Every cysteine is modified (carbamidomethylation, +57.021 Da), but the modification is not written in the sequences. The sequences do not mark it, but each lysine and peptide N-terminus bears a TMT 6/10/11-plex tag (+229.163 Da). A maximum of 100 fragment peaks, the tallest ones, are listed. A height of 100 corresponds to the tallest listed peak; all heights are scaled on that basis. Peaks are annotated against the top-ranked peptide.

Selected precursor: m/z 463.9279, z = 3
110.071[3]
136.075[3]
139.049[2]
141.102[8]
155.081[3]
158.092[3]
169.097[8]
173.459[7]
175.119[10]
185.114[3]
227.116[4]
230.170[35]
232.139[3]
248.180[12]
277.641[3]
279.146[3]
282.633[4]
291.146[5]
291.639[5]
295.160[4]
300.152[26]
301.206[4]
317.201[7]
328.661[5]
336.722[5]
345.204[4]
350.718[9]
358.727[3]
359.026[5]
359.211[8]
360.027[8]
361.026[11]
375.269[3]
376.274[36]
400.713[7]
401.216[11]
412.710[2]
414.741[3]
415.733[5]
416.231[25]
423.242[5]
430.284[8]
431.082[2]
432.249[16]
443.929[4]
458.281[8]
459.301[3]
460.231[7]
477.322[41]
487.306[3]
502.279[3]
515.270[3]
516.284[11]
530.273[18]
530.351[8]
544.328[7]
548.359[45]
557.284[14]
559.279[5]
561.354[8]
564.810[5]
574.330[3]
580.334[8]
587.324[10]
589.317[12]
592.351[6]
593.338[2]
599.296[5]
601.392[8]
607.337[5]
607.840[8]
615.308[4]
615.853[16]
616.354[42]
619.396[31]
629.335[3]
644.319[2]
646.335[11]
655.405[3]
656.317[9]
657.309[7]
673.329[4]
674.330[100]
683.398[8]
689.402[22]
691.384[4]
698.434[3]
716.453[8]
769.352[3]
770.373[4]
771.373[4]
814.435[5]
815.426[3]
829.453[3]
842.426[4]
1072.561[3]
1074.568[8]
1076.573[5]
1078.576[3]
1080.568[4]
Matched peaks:
376.274	y1
477.322	y2
548.359	y3
619.396	y4
716.453	y5
358.727	y5 2+
301.206	b1
416.231	b2
530.273	b3
674.330	b5
771.373	b6
842.426	b7
530.351	y3-H2O
601.392	y4-H2O
698.434	y5-H2O
599.296	b4-H2O
656.317	b5-H2O
657.309	b5-NH3
502.279	a3
646.335	a5
230.170	tag ion
Candidate: ADNSGPAATK
Assignment confidence: 99%
Explained intensity: 44%
Bond coverage: 8 of 9
Measured neutral mass: 1388.762 Da

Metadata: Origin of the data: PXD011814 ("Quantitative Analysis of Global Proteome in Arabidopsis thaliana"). The sample derives from Arabidopsis thaliana. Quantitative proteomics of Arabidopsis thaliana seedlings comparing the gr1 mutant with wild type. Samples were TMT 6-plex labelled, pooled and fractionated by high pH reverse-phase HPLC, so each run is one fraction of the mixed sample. The sample: material: seedling. The proteins had been digested by trypsin. Setup: Q Exactive, HCD.